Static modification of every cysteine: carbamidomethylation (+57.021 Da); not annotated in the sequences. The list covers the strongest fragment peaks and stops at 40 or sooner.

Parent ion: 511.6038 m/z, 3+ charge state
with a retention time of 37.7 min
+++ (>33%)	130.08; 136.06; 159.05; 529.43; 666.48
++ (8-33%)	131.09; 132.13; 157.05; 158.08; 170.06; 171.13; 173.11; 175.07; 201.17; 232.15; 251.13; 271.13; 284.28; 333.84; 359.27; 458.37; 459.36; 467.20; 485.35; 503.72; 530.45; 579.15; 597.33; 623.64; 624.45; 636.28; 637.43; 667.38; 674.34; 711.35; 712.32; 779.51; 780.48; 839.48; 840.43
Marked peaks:
y(1) +R	175.07
y(4) +VAL	458.37
y(5) +A	529.43
y(6) +H	666.48
y(6)++	333.84
y(7) +L	779.51
y(3) or b(3)	359.27
y(11)++ or b(11)++	623.64
immonium W	159.05
Putative peptide: WTAEEHLHAVALR
Reliability: high
Modified residues: none
Molecular formula: C69H105N21O19
Theoretical neutral mass: 1531.7896 Da
Mass error: +0.0 ppm
Species: Mycolicibacterium smegmatis
Observed mass: 1531.790 Da
Order not shown by the fragments: W1-H6, V10-L12

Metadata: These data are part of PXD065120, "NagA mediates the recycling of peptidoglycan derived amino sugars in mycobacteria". Origin (species): Mycolicibacterium smegmatis. Experimental condition: material: whole cells; medium: Middlebrook 7H9; time: mid-exponential phase (OD600 0.8); genotype: nagA deletion mutant. The digestion used trypsin. Data acquired on Orbitrap Fusion. Fragment masses are of low resolution, good to about 0.5 m/z.